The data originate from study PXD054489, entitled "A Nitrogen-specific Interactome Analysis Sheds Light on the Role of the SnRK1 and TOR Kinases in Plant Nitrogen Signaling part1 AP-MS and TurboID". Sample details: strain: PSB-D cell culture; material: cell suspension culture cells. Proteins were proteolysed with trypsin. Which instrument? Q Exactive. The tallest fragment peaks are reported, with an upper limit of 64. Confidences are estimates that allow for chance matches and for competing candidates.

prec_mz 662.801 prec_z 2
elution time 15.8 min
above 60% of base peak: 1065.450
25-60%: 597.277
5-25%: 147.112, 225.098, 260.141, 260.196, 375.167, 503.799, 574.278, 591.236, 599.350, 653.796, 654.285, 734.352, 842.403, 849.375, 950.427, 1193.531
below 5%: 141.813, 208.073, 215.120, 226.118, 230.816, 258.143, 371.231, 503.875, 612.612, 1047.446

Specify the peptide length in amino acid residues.
A total of 11 residues.

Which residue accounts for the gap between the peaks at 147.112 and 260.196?
The difference is 113.084, which corresponds to leucine or isoleucine (L/I), residue mass 113.084.

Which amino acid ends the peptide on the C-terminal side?
K = lysine.

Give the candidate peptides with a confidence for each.
MKDTDSEEELK
Confidence: firm, 99%

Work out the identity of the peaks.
{"y1": 147.11, "b2": 260.14, "y2": 260.20, "y3-H2O": 371.23, "b3": 375.17, "b5": 591.24, "y10^2": 597.28, "p-H2O^2": 653.80, "p-NH3^2": 654.29, "y6": 734.35, "y7": 849.38, "y8": 950.43, "y9-H2O": 1047.45, "y9": 1065.45}

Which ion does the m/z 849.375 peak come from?
The annotation at m/z 849.375 is y7, which stands for the last 7 residues (DSEEELK), charge 1+.